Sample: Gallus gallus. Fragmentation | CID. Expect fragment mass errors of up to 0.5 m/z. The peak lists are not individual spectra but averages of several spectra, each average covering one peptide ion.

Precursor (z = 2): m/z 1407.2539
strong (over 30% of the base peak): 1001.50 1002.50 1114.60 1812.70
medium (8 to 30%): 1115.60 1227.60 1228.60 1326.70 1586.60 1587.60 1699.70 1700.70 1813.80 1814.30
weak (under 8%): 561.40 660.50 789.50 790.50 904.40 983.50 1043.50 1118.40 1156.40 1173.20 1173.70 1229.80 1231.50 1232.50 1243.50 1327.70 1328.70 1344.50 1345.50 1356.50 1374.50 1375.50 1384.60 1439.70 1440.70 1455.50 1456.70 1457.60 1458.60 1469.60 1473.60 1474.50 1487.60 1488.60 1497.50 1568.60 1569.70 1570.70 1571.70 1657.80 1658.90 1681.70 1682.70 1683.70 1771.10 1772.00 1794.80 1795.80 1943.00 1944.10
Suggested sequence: ILELPFASGDLSMLVLLPDEVSGLER
Reliability: near certain, 99%
Mods: none
Calculated mass: 2812.4932 Da
Backbone bonds with an ion: 12 of 25
Stretches of unproven order: I1-L4, P5-S8, G9-D10, E20-R26
Peak identities:
mz,ion
789.50,y7
904.40,y8
1001.50,y9
1114.60,y10
1227.60,y11
1326.70,y12
1439.70,y13
1570.70,y14
1657.80,y15
1771.10,y16
1943.00,y18
1173.20,y22^2
1043.50,b10
1156.40,b11
1374.50,b13
1487.60,b14
1586.60,b15
1699.70,b16
1812.70,b17
1568.60,b15-H2O
1681.70,b16-H2O
1794.80,b17-H2O
790.50,y7 isotope
1002.50,y9 isotope
1115.60,y10 isotope
1228.60,y11 isotope
1327.70,y12 isotope
1375.50,b13 isotope
1440.70,y13 isotope
1488.60,b14 isotope
1569.70,b15-H2O isotope
1571.70,y14 isotope
1587.60,b15 isotope
1658.90,y15 isotope
1682.70,b16-H2O isotope
1700.70,b16 isotope
1772.00,y16 isotope
1795.80,b17-H2O isotope
1813.80,b17 isotope
1944.10,y18 isotope